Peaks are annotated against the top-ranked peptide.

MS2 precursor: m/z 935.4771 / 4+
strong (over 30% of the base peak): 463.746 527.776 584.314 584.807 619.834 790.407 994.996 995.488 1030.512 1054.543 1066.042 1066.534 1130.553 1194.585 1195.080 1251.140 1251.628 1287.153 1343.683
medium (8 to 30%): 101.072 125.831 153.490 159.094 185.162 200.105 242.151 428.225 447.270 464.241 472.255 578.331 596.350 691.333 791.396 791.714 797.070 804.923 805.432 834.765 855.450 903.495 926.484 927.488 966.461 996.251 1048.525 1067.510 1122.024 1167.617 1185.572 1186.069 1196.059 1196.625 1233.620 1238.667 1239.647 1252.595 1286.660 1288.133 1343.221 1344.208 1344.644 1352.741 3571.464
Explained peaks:
447.27  y4+
691.33  y6+ +ED
790.41  y7+ +V
903.50  y8+ +I
995.00  y17++
1030.51  y18++ +A
1066.04  y19++ +A
1130.55  y20++ +E
1194.59  y21++ +Q
1251.14  y22++ +L
1286.66  y23++ +A
1048.53  y29+++
596.35  b6+
855.45  b9+ +MGA
926.48  b10+ +A
1054.54  b11+ +Q
1167.62  b12+ +L
1238.67  b13+ +A
1122.02  y20-NH3++
1185.57  y21-H2O++
1186.07  y21-NH3++
578.33  b6-H2O+
200.11  internal-GAA
101.07  immonium Q
159.09  immonium W
1066.53  y19++ isotope
1195.08  y21++ isotope
1287.15  y23++ isotope
What it could be:
* TPLNGIMGAAQLALQEAAGGEERELWEIVEDSGKR (fairly confident)
Calculated monoisotopic mass: 3737.8683 Da | Error: +2.9 ppm | Bond coverage: 15 of 34 | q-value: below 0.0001 | Protein match: histidine kinase (C3Y92_06260, A0A4P6HI88) | Residues whose order the peaks leave open: T1-I6, M7-A9, G19-E27, E30-D31, S32-R35

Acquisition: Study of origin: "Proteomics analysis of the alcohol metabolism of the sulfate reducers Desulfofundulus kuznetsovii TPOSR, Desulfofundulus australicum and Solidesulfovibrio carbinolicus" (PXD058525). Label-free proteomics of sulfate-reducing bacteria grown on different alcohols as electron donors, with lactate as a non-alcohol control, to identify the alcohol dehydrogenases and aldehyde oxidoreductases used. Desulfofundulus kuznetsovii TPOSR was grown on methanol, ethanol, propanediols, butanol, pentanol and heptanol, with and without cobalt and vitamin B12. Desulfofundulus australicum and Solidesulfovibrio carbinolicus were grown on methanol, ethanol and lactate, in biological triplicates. Sample details: material: cells; genotype: wild type; treatment: electron donor: ethanol; dose: 20 mM; medium: sulfate basal medium with cobalt and vitamin B12; time: mid-exponential phase. Proteolysis: trypsin. Fragmentation by HCD; spectra measured on Orbitrap Exploris 480.